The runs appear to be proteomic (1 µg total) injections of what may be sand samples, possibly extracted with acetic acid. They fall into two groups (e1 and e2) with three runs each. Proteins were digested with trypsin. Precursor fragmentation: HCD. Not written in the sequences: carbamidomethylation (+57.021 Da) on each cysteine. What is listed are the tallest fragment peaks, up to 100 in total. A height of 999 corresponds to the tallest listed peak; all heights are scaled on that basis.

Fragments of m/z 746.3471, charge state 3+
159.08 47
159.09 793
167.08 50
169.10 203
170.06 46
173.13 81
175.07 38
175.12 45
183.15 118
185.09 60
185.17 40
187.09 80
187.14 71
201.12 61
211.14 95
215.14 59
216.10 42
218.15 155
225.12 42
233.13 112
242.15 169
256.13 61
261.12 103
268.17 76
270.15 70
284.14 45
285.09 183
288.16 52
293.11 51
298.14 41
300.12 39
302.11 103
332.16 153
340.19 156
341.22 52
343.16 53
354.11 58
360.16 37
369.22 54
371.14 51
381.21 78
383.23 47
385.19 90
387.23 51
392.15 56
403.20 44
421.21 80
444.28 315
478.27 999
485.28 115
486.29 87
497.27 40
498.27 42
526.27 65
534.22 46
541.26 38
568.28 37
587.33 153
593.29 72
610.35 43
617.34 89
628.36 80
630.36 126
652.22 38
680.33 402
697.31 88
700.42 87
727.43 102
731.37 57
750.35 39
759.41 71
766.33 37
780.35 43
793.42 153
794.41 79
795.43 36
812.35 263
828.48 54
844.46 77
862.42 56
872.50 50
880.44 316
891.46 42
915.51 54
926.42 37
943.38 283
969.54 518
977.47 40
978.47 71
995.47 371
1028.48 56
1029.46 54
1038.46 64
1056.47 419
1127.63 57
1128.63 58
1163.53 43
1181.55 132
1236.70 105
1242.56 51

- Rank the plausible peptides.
  KYEFEDMLWDSLSDPYAK (high, 99%)

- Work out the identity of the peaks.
  159.09 [imm. W] | 201.12 [y2-17] | 218.15 [y2] | 233.13 [PY-28 internal] | 261.12 [PY internal] | 270.15 [SLS-18 internal] | 288.16 [SLS internal] | 293.11 [YE internal] | 300.12 [SDP internal] | 302.11 [WD internal] | 332.16 [PYA internal] | 360.16 [DML internal] | 381.21 [y3] | 392.15 [FED internal] | 403.20 [b3-18] | 421.21 [b3] | 478.27 [y4] | 568.28 [b4] | 593.29 [y5] | 680.33 [y6] | 793.42 [y7] | 812.35 [b6] | 880.44 [y8] | 943.38 [b7] | 995.47 [y9] | 1028.48 [a8] | 1038.46 [b8-18] | 1056.47 [b8] | 1163.53 [y10-18] | 1181.55 [y10] | 1242.56 [b9]
Apparently also in the isolation window: LQVSSLVVSSPAVPLEWPSLK (3+), giving 242.15 [b2] | 341.22 [b3] | 444.28 [y4] | 628.36 [b6] | 630.36 [y5] | 727.43 [b7] | 759.41 [y6] | 969.54 [y8] | 1236.70 [y11]